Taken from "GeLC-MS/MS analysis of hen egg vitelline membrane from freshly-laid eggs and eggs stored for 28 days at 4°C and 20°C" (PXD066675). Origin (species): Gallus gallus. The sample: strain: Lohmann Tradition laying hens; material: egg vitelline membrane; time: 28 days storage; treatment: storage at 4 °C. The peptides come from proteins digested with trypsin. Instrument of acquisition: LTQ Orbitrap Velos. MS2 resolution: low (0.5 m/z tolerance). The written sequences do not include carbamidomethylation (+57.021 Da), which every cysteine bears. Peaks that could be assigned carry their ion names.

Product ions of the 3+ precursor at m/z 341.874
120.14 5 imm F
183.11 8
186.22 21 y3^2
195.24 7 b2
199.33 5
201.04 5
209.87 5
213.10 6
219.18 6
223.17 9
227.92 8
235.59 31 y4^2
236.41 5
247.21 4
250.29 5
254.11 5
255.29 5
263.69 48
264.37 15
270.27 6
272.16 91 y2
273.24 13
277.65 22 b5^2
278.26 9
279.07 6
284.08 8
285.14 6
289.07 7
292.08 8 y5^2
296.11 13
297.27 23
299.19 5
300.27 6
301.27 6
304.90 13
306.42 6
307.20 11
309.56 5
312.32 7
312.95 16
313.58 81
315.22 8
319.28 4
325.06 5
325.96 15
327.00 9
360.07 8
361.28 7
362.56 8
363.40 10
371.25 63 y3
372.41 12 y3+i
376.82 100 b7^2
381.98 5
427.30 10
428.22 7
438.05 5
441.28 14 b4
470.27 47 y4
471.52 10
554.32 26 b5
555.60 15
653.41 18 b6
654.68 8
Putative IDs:
1. GHFVLVVPR: high, 98%
PTMs: none
Molecular formula: C49H78N14O10
Theoretical neutral mass: 1022.6025 Da
Share of listed intensity explained: 47%
Protein match: Zona pellucida glycoprotein 1 (ZP1, A0A8V0Z7G6)
Taxon: Gallus gallus
Measured neutral mass: 1022.600 Da
Cleavage: one end was not made by the enzyme
Stretches of unproven order: G1-H2, F3-V4, P8-R9